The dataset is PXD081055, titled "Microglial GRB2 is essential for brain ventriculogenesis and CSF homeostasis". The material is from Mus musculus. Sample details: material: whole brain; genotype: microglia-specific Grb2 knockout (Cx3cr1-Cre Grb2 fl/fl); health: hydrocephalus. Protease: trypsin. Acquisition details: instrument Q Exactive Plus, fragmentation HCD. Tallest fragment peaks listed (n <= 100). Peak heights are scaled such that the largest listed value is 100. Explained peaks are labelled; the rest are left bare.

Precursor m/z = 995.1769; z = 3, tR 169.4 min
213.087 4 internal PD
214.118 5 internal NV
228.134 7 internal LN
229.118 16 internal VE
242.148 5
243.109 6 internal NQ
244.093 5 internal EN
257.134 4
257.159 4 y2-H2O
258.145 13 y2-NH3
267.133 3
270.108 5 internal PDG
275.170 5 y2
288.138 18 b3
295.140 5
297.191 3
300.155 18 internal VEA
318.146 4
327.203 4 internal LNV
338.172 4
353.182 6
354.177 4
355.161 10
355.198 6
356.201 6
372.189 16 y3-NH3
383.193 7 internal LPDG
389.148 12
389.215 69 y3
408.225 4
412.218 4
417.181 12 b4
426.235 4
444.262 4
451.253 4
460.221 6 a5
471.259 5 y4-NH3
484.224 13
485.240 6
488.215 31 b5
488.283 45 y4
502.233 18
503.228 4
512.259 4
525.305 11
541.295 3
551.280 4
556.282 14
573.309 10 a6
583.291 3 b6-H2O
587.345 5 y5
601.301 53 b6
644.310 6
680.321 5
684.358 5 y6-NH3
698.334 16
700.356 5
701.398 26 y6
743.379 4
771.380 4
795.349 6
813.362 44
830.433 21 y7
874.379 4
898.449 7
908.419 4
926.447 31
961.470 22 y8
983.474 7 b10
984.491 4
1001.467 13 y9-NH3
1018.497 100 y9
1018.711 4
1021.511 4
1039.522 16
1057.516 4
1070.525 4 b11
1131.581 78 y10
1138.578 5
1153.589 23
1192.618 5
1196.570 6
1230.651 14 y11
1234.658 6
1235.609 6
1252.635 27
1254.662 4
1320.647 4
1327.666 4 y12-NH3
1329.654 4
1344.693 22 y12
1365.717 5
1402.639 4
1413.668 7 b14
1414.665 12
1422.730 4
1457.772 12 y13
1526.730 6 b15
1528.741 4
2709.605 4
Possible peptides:
  GMVEALPDGLSVEDILNVLGMENVVNQK 99%
Mods: none; Monoisotopic mass: 2982.5042 Da; Mass error: +1.6 ppm; Explained intensity: 61%; Backbone bonds with an ion: 19 of 27; Species: Mus musculus; Measured neutral mass: 2982.509 Da; Residues the ladder does not order: G1-V3, P7-L10, V12-D14, Q27-K28